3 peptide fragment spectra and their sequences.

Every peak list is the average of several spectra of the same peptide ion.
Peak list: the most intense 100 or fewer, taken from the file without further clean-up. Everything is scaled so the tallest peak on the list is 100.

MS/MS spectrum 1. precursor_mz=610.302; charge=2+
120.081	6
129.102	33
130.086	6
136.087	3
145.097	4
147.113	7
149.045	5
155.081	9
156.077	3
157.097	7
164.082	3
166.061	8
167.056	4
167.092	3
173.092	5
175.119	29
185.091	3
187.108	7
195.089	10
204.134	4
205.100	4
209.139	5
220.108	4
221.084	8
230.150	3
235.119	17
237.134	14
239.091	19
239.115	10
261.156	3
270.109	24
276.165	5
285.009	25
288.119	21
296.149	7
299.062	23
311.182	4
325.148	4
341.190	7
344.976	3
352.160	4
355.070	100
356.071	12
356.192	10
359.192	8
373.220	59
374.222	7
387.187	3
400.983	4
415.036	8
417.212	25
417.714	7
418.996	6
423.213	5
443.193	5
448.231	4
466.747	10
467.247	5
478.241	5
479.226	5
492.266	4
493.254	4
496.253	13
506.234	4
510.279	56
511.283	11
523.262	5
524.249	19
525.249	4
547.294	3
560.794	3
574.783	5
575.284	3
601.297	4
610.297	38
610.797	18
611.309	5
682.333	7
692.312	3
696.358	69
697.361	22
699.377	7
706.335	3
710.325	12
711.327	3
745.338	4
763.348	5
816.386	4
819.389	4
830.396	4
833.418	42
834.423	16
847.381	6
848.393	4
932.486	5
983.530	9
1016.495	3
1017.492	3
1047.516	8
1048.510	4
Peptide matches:
  ATDVHWHPTR (99%)
Formula: C54H78N18O15 | Calculated monoisotopic mass: 1218.5894 Da | Share of listed intensity explained: 61% | Backbone bonds with an ion: 9 of 9
Ion assignments:
145.097: a2
155.081: b2-H2O
173.092: b2
175.119: y1
209.139: internal-VH-CO
235.119: internal-HP
237.134: internal-VH
270.109: b3-H2O
276.165: y2
288.119: b3
352.160: internal-DVH
356.192: y3-NH3
359.192: a4
373.220: y3
374.222: y3+i
387.187: b4
417.212: y6^2
417.714: y6^2+i
423.213: internal-VHW
466.747: y7^2
467.247: y7^2+i
492.266: y4-H2O
493.254: y4-NH3
496.253: a5
506.234: b5-H2O
510.279: y4
511.283: y4+i
524.249: b5
525.249: b5+i
574.783: y9^2
575.284: y9^2+i
601.297: precursor-H2O^2
610.297: precursor^2
610.797: precursor^2+i
611.309: precursor^2+2i
682.333: a6
692.312: b6-H2O
696.358: y5
697.361: y5+i
710.325: b6
711.327: b6+i
816.386: y6-NH3
819.389: a7
833.418: y6
834.423: y6+i
847.381: b7
848.393: b7+i
932.486: y7
1047.516: y8
1048.510: y8+i

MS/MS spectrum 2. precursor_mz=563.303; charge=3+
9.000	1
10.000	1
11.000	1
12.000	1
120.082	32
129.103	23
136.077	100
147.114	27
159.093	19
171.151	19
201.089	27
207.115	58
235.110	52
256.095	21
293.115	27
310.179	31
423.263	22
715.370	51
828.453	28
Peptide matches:
  AYVVGEGALIYELYK (90%)
Formula: C81H122N16O23 | Calculated monoisotopic mass: 1686.8869 Da | Share of listed intensity explained: 78% | Backbone bonds with an ion: 6 of 14
Ion assignments:
129.103: y1-H2O
136.077: imm. Y
147.114: y1
207.115: a2
235.110: b2
293.115: internal-YE
310.179: y2
423.263: y3
715.370: y5
828.453: y6

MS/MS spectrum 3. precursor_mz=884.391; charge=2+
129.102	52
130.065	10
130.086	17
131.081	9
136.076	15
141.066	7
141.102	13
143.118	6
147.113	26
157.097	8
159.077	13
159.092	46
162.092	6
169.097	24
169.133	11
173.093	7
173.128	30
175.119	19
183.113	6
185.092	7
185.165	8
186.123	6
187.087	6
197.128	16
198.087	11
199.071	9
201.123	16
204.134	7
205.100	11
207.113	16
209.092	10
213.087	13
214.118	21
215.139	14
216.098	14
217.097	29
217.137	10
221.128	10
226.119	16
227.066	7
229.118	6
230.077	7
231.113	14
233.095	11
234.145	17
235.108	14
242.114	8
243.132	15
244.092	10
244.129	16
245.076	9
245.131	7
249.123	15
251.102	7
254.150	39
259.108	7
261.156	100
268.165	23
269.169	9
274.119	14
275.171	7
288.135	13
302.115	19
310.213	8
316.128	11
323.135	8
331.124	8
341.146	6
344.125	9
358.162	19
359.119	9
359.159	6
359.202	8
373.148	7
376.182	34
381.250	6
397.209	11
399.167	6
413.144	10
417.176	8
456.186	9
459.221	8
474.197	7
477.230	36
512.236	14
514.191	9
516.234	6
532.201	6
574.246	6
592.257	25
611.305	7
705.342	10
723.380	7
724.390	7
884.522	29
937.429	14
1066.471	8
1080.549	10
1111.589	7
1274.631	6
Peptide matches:
  ASIEDWETMIDTN(+0.98)NK (95%)
Formula: C74H114N18O30S | Calculated monoisotopic mass: 1766.7669 Da | Share of listed intensity explained: 39% | Backbone bonds with an ion: 10 of 14
Ion assignments:
129.102: y1-H2O
130.086: y1-NH3
131.081: a2
141.066: b2-H2O
147.113: y1
159.077: b2
159.092: imm. W
244.129: y2-NH3
245.131: y2-NH3+i
254.150: b3-H2O
261.156: y2
331.124: internal-TN(+0.98)N
358.162: internal-IED
359.159: y3-NH3
376.182: y3
399.167: internal-WET-H2O
417.176: internal-WET
459.221: y4-H2O
477.230: y4
516.234: b5
532.201: internal-DWET
574.246: y5-H2O
592.257: y5
705.342: y6
937.429: y8
1066.471: y9

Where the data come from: In terms of species, the sample is from Escherichia coli. MS/MS fragmentation: HCD.